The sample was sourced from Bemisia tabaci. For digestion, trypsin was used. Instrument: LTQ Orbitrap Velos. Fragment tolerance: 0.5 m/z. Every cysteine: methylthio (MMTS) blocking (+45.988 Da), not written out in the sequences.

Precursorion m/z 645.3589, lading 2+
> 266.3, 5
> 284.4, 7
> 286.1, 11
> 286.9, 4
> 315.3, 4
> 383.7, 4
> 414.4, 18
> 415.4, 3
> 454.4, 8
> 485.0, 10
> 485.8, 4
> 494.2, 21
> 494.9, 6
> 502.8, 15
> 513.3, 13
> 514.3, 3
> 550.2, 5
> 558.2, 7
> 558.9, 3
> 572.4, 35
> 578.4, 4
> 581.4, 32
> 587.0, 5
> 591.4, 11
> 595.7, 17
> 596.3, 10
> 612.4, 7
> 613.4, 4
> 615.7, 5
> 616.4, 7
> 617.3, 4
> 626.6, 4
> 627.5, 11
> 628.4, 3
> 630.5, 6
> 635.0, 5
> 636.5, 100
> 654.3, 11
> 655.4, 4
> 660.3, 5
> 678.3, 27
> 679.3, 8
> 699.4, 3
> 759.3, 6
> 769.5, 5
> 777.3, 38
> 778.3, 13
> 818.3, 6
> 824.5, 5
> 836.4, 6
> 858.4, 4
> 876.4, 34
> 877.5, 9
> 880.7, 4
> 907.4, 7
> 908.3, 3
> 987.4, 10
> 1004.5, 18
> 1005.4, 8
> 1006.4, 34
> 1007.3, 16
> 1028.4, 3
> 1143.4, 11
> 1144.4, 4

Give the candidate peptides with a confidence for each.
VWQVVSHAVHK
ID confidence: 99%
Other candidates: none

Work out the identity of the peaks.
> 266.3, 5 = ?
> 284.4, 7 = ?
> 286.1, 11 = b2
> 286.9, 4 = ?
> 315.3, 4 = ?
> 383.7, 4 = ?
> 414.4, 18 = b3
> 415.4, 3 = b3+i
> 454.4, 8 = y4 or b8^2
> 485.0, 10 = ?
> 485.8, 4 = ?
> 494.2, 21 = ?
> 494.9, 6 = ?
> 502.8, 15 = y9^2
> 513.3, 13 = b4
> 514.3, 3 = b4+i
> 550.2, 5 = ?
> 558.2, 7 = ?
> 558.9, 3 = ?
> 572.4, 35 = b10^2
> 578.4, 4 = ?
> 581.4, 32 = ?
> 587.0, 5 = ?
> 591.4, 11 = y5
> 595.7, 17 = y10^2
> 596.3, 10 = ?
> 612.4, 7 = b5
> 613.4, 4 = ?
> 615.7, 5 = ?
> 616.4, 7 = ?
> 617.3, 4 = ?
> 626.6, 4 = ?
> 627.5, 11 = ?
> 628.4, 3 = ?
> 630.5, 6 = ?
> 635.0, 5 = ?
> 636.5, 100 = precursor-18^2
> 654.3, 11 = ?
> 655.4, 4 = ?
> 660.3, 5 = y6-18
> 678.3, 27 = y6
> 679.3, 8 = y6+i
> 699.4, 3 = b6
> 759.3, 6 = y7-18
> 769.5, 5 = ?
> 777.3, 38 = y7
> 778.3, 13 = y7+i
> 818.3, 6 = b7-18
> 824.5, 5 = ?
> 836.4, 6 = b7
> 858.4, 4 = y8-18
> 876.4, 34 = y8
> 877.5, 9 = y8+i
> 880.7, 4 = ?
> 907.4, 7 = b8
> 908.3, 3 = b8+i
> 987.4, 10 = y9-17
> 1004.5, 18 = y9
> 1005.4, 8 = y9+i
> 1006.4, 34 = b9
> 1007.3, 16 = b9+i
> 1028.4, 3 = ?
> 1143.4, 11 = b10
> 1144.4, 4 = b10+i

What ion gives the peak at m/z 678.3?
m/z 678.3 = y6; the last 6 residues (SHAVHK), charge 1+.

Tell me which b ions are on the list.
b2, b3, b4, b5, b6, b7, b8, b9 and b10.